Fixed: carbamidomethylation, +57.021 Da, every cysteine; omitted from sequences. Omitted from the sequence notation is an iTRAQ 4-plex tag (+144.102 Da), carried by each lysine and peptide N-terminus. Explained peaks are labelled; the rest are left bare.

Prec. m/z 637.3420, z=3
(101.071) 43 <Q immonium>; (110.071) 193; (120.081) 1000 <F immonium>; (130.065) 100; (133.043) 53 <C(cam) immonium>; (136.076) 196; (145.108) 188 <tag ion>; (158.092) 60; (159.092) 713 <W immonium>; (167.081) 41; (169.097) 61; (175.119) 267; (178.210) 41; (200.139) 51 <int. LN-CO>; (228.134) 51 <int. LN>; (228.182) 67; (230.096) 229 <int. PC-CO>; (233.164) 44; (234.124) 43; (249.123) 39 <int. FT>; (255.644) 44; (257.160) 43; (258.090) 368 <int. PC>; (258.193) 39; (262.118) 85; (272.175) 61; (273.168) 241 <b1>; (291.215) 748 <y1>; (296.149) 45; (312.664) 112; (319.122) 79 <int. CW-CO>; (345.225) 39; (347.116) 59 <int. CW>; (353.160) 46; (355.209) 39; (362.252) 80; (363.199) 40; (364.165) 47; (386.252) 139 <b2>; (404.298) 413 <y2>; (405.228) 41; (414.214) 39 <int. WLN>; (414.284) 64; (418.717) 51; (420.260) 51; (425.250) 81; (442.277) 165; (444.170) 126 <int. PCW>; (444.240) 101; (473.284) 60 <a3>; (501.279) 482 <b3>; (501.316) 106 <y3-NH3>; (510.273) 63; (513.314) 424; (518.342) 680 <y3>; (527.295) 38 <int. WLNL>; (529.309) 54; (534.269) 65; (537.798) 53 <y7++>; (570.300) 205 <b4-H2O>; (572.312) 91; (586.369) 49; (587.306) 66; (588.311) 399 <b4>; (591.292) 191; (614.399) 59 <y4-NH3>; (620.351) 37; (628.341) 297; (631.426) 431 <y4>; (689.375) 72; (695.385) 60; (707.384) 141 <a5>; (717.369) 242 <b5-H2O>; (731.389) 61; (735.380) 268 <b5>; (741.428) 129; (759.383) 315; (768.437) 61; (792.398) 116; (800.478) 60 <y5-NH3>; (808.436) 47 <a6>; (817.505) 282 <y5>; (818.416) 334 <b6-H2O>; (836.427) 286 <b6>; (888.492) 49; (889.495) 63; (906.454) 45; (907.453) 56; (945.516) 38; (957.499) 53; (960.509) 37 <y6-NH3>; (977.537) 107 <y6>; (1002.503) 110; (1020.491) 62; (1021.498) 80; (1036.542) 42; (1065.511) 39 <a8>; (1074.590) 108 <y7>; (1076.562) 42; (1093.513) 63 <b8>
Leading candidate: QLDSFTPCWLNLK
Certainty: high, 99%
Calculated monoisotopic mass: 1909.0011 Da
Error: +1.6 ppm
Bond coverage: 12 of 12
Species: Mus musculus
Measured neutral mass: 1909.004 Da

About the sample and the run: The sample originates from Mus musculus. The enzyme used for digestion was trypsin. Instrument: Q Exactive.